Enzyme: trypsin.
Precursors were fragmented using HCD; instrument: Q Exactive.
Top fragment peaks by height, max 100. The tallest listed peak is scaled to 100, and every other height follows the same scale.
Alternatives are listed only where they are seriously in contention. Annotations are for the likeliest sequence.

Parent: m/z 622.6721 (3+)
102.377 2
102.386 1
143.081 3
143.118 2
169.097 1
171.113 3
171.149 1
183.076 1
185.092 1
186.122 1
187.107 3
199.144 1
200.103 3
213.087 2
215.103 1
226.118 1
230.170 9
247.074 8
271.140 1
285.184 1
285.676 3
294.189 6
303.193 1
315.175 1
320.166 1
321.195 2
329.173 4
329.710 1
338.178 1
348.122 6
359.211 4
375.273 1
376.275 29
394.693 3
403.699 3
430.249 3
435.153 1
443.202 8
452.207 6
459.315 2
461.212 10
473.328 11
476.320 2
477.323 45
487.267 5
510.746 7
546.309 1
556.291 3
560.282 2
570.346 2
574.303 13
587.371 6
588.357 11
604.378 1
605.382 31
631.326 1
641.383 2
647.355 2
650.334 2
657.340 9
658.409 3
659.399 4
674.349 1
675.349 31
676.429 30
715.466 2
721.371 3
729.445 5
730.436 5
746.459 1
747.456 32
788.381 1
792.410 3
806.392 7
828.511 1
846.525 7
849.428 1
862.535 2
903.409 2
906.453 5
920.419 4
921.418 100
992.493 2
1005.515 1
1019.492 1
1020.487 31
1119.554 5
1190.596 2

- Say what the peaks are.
  376.275 y1 +K(tmt), 477.323 y2 +T, 605.382 y3 +Q, 303.193 y3^2, 747.456 y5 +AA, 846.525 y6 +V, 359.211 b1 +(tmt)-E, 430.249 b2 +A, 487.267 b3 +G, 574.303 b4 +S, 675.349 b5 +T, 806.392 b6 +M, 921.418 b7 +D, 1020.487 b8 +V, 1119.554 b9 +V, 1190.596 b10 +A, 459.315 y2-18, 587.371 y3-18, 588.357 y3-17, 294.189 y3-18^2, 658.409 y4-18, 329.710 y4-18^2, 729.445 y5-18, 730.436 y5-17, 828.511 y6-18, 556.291 b4-18, 657.340 b5-18, 788.381 b6-18, 903.409 b7-18, 546.309 a4, 647.355 a5, 992.493 a8, 143.081 int AA, 143.118 int VA-28, 171.113 int VA, 171.149 int VV-28, 187.107 int DV-28, 199.144 int VV, 200.103 int AQ, 215.103 int DV, 247.074 int MD, 271.140 int AAQ, 348.122 int TMD, 435.153 int STMD, 230.170 tag ion

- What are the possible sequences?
  (tmt)-EAGSTMDVVAAQTK(tmt) - 0.99

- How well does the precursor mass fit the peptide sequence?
  A theoretical m/z of 622.6729 puts the error at -1.4 ppm.

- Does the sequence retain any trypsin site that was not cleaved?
  Zero.

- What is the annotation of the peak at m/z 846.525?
  That peak, m/z 846.525, is y6: the last 6 residues (VAAQTK), charge 1+.

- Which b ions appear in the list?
  b1, b2, b3, b4, b5, b6, b7, b8, b9 and b10.